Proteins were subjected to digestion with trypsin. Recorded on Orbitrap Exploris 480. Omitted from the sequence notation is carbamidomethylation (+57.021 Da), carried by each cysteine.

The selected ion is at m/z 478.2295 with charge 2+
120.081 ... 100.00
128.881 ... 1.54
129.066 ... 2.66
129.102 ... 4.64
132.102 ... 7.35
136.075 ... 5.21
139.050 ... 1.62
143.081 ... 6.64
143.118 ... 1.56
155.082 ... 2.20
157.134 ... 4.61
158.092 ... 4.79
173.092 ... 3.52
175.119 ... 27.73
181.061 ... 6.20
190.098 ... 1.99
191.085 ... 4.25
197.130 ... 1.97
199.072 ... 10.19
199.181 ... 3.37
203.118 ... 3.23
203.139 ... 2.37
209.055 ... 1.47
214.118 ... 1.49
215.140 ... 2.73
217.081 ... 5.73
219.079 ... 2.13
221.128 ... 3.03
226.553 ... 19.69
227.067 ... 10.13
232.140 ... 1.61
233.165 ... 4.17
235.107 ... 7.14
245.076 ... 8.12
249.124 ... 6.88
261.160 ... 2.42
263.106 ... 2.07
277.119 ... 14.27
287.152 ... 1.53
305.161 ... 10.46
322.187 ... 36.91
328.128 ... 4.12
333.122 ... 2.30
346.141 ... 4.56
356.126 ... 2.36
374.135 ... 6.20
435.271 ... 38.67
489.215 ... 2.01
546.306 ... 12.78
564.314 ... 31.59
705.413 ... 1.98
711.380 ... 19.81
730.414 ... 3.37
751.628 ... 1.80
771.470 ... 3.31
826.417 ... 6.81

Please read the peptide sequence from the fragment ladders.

A precursor at m/z 478.2295 with charge 2+ means a neutral mass of 954.444 Da.

From a start of water plus a proton (19.018), the y ions read from the C-terminal end:
y1 175.119: +156.101 = R
y2 322.187: +147.068 = F
y3 435.271: +113.084 = L/I
y4 564.314: +129.043 = E
y5 711.380: +147.066 = F
Between the last y ion and the whole peptide (MH+): 244.07 = a gap that fits D + E, or M(+15.99) + P (order open)

From these steps alone: [244.07]FELFR. L = Leu or Ile.

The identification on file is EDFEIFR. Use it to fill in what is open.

244.07 Da is ED, whose residues add up to 244.070.
Whole peptide: calculated 954.445 Da, measured 954.444.

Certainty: very strong, 99%
Explained peaks: 175.119 is y1; 322.187 is y2; 435.271 is y3; 564.314 is y4; 711.380 is y5; 245.076 is b2; 158.092 is y1-NH3; 305.161 is y2-NH3; 546.306 is y4-H2O; 227.067 is b2-H2O; 374.135 is b3-H2O; 217.081 is a2; 233.165 is IF-CO internal; 249.124 is FE-CO internal; 261.160 is IF internal; 277.119 is FE internal; 120.081 is F immonium